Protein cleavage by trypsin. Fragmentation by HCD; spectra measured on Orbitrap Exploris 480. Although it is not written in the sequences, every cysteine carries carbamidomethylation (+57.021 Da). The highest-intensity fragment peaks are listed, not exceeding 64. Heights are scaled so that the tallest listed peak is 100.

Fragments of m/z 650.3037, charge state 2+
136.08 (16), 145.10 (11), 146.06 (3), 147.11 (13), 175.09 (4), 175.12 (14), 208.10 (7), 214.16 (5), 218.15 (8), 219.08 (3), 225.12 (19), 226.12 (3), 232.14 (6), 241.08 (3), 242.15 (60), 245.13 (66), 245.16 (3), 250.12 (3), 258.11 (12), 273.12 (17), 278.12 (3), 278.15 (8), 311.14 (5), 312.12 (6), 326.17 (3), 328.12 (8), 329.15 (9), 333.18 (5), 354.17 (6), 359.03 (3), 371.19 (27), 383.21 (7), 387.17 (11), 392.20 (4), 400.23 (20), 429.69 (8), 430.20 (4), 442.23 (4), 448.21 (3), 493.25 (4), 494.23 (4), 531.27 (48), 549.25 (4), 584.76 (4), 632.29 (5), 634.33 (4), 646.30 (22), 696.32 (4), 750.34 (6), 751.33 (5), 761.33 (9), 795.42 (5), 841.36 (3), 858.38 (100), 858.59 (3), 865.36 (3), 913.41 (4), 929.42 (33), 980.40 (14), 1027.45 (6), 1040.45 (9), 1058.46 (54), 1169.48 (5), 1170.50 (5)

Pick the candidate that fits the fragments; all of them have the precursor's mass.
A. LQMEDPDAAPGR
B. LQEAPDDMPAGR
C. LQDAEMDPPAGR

B

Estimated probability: 99%
Peak labels: y1 = 175.12, y2 = 232.14, y4 = 400.23, y5 = 531.27, y6 = 646.30, y7 = 761.33, y8 = 858.38, y8++ = 429.69, y9 = 929.42, y10 = 1058.46, b2 = 242.15, b3 = 371.19, b4 = 442.23, y4-NH3 = 383.21, y8-NH3 = 841.36, y10-H2O = 1040.45, y11-NH3 = 1169.48, y11-H2O++ = 584.76, b2-NH3 = 225.12, b3-NH3 = 354.17, b7-H2O = 751.33, b9-NH3 = 980.40, a2 = 214.16, internal PAG = 226.12, internal QE = 258.11, internal QEA-H2O = 311.14, internal PDD = 328.12, internal QEA = 329.15